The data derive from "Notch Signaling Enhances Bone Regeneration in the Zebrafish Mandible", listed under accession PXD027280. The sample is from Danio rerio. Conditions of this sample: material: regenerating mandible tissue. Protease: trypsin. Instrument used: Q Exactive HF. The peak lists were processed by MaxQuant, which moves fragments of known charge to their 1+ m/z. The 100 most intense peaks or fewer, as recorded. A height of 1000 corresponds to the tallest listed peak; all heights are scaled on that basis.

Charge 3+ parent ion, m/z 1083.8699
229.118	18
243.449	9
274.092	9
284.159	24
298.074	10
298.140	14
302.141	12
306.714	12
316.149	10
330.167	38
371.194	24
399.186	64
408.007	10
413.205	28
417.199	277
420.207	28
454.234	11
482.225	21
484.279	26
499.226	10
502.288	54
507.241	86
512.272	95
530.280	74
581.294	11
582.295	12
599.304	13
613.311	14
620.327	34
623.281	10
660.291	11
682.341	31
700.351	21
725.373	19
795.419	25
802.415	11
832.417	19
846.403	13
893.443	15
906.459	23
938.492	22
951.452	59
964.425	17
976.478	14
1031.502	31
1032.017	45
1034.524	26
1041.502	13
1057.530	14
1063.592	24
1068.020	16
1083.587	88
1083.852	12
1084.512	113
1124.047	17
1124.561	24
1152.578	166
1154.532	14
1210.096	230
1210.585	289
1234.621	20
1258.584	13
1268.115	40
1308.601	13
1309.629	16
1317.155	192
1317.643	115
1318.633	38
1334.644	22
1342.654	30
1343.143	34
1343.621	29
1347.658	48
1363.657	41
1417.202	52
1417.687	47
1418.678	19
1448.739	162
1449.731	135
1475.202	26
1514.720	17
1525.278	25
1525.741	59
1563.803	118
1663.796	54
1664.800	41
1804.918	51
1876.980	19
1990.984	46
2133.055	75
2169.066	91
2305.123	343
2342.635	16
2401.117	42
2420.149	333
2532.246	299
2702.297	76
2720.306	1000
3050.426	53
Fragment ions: int DI 229.118; b3-H2O 284.159; y3-NH3 316.149; int TDI 330.167; int AADL 371.194; b4-H2O 399.186; int PLSD 413.205; b4 417.199; y4 420.207; a5 502.288; y5 507.241; b5-H2O 512.272; b5 530.280; b6-H2O 599.304; y6 620.327; y13 2+ 682.341; b7-H2O 700.351; y16 2+ 832.417; y18 2+ 938.492; y9 951.452; y20 2+ 1031.502; y22 2+ 1124.047; y23 2+ 1152.578; y24 2+ 1210.096; y26 2+ 1317.155; y13 1363.657; y28 2+ 1417.202; b30-H2O 2+ 1514.720; y16 1663.796; y16 iso1 1664.800; y19 1990.984; y21 2133.055; y24-H2O 2401.117; y25 2532.246; y27-H2O 2702.297; y27 2720.306
Plausible peptides: {"TVTDISTIDGNAADLVSGRPLSDTTELSSEGK": "99%"}
PTMs: none; Formula: C134H225N37O56; Calculated mass: 3248.5896 Da; Error: -0.5 ppm; Backbone bonds with an ion: 17 of 31; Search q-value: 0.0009; Protein match: Palm2 and akap2 fusion isoform X1 (palm2akap2, A0AB32U0R7); Protein's organism: Danio rerio; Neutral mass: 3248.588 Da